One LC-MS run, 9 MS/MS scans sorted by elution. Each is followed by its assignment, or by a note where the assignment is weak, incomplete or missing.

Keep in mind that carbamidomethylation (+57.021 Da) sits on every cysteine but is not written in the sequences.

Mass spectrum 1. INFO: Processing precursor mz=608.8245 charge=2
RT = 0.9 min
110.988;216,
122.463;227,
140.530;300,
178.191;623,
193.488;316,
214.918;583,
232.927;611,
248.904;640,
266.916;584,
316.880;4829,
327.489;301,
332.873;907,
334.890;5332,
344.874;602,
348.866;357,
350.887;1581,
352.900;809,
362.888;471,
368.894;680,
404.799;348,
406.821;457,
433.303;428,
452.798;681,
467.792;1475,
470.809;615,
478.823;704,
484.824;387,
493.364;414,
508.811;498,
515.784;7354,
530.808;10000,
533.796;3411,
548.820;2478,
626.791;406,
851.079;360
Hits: unassigned

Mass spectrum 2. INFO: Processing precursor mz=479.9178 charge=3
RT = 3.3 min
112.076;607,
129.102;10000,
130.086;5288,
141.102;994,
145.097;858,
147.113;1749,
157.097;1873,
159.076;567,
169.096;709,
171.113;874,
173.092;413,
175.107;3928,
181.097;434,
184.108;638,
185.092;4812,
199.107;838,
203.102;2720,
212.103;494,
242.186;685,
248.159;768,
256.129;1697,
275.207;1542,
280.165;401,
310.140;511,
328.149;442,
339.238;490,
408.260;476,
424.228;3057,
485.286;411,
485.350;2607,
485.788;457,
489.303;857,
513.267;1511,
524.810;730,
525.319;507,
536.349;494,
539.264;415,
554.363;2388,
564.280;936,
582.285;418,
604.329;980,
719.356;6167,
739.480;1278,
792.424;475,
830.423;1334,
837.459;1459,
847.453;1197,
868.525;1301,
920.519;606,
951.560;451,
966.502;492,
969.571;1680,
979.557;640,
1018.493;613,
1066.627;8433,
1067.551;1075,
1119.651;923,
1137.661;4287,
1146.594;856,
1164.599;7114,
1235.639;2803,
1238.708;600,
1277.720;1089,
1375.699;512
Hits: unidentified

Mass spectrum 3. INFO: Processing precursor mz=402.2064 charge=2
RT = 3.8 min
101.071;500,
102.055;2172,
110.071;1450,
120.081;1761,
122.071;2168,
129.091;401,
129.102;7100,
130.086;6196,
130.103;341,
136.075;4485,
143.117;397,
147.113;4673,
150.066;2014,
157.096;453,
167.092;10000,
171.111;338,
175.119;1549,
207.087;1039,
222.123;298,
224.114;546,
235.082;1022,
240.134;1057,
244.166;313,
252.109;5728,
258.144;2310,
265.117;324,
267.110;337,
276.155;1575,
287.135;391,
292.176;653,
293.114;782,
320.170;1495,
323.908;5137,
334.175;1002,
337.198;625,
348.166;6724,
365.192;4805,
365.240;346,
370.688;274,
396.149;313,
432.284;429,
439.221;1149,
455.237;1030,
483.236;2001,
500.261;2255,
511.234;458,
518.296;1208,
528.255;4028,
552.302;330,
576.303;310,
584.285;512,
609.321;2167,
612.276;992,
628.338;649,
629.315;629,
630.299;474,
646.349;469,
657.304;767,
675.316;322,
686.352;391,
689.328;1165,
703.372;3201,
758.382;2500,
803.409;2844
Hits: none found

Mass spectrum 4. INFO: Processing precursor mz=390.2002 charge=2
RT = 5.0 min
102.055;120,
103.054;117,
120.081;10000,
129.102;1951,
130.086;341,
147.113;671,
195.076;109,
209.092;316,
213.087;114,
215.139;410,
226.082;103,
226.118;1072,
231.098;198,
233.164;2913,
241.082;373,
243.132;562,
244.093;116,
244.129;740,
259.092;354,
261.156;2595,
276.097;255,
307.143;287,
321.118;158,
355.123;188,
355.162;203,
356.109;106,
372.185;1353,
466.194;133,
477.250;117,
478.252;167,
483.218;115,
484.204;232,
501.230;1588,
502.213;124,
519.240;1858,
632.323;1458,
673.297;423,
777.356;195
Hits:
1. FLAADDK	50%
Interpreted peaks: 120.081: imm. F, 129.102: y1-H2O, 130.086: y1-NH3, 147.113: y1, 233.164: a2, 244.129: y2-H2O, 261.156: b2, 501.230: y5-H2O, 502.213: y5-NH3, 519.240: y5, 632.323: y6

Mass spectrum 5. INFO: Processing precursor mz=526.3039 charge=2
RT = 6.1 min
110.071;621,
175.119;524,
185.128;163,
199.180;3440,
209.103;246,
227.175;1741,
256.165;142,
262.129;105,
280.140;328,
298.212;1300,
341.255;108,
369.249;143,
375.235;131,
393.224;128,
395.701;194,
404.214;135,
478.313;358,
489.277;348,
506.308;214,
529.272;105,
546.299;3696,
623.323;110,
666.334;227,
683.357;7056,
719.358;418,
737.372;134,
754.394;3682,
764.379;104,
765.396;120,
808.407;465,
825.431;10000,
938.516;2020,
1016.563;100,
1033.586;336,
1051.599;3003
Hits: not identified

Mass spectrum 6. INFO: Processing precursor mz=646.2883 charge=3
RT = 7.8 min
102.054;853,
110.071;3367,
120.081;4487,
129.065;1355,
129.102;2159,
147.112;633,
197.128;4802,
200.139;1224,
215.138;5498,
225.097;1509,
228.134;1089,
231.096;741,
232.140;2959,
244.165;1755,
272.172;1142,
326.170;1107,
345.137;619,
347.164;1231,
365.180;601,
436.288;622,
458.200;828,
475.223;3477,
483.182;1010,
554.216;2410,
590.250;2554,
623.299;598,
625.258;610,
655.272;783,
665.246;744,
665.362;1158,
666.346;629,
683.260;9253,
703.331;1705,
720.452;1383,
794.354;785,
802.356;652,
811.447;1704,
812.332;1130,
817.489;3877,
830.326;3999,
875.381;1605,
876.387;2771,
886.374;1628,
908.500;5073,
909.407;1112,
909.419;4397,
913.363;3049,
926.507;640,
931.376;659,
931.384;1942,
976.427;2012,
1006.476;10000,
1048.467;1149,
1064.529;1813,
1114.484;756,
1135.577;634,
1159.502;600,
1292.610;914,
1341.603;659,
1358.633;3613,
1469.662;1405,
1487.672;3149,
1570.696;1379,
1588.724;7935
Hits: not identified

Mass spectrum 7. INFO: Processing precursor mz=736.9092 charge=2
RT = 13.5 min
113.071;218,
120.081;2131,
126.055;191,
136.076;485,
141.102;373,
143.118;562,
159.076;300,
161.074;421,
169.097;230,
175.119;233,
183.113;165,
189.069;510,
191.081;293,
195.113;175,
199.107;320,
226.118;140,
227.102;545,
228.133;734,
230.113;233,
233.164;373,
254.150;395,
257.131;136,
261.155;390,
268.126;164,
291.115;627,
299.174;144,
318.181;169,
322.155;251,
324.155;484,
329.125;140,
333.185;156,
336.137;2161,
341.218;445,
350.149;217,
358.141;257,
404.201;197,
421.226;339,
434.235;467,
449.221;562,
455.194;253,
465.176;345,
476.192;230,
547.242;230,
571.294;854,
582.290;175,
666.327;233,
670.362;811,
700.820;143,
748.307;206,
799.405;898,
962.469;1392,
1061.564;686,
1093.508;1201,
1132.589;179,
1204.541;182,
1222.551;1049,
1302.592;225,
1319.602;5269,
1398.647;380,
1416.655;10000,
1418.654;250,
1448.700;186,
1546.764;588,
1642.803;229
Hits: no reliable match

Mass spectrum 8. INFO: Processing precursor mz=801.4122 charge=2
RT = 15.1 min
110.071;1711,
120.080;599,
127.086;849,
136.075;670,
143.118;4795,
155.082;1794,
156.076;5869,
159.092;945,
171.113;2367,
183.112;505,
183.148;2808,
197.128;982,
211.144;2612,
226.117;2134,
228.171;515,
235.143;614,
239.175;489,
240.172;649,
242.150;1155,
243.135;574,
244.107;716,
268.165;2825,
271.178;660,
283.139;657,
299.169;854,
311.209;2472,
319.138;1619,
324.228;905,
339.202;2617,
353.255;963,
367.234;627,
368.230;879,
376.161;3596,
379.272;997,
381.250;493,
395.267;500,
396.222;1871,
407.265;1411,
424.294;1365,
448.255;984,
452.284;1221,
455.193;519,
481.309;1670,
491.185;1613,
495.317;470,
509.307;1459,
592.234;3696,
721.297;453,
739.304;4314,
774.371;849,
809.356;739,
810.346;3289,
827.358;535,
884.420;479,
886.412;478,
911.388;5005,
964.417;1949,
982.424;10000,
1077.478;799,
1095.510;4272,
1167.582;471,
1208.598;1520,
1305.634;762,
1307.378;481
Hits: no reliable match

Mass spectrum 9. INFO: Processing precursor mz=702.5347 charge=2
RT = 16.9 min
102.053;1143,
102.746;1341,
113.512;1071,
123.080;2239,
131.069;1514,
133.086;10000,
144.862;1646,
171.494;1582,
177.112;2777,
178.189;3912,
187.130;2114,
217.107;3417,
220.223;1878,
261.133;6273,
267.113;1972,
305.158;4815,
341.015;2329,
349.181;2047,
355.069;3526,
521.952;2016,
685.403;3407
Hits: unknown

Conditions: The protease here was trypsin. Instrument of acquisition: Orbitrap Fusion Lumos.